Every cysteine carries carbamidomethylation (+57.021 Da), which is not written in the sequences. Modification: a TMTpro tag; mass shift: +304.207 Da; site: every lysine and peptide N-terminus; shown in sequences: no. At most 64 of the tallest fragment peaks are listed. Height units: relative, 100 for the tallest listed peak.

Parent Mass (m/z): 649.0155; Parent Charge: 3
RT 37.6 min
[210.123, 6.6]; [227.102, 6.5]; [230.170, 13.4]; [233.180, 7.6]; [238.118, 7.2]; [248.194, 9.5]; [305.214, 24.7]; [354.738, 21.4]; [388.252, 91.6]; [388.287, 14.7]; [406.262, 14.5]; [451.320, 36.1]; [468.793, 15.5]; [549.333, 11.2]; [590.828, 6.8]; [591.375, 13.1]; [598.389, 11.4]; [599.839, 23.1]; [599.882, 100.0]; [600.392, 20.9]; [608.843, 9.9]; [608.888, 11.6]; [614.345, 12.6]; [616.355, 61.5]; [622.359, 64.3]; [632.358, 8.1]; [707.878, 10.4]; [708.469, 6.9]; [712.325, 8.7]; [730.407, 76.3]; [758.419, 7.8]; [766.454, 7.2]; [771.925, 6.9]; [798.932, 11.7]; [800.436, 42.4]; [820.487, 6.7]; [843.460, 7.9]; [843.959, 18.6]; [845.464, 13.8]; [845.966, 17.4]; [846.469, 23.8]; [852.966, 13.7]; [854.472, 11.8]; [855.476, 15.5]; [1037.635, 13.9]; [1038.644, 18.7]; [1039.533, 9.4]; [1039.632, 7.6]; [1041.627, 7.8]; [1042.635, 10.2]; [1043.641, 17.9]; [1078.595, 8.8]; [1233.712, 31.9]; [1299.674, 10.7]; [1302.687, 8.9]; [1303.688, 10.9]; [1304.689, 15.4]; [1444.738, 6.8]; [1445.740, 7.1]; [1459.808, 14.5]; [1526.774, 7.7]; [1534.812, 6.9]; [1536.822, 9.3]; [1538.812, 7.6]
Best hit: TRS[Phospho]LS[Phospho]SLREK
Probability: 45%
Next best: TRS[Phospho]LSS[Phospho]LREK (confidence 20%); T[Phospho]RSLS[Phospho]SLREK (confidence 5%)
The doubt is over which residue is modified.
Peak labels (first sequence): 616.355 prec-H3PO4 3+, 451.320 y1, 305.214 tag ion, 599.839 y7-H2O 2+, 468.793 y5 2+, 406.262 b1, 608.843 y7 2+, 712.325 b3-NH3

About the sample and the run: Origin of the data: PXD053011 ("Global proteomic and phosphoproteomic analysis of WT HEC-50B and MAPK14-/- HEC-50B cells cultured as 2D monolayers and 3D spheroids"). organism=Homo sapiens. Sample details: strain: HEC-50B; material: cells; time: 12 days culture; extract: phosphopeptides (Fe-NTA enrichment); mixed conditions: wild type and MAPK14 knockout, 2D monolayer and 3D spheroid; fraction: 4. Digestion enzyme: trypsin. The peptide ions were fragmented by HCD; the mass spectrometer was Orbitrap Exploris 480.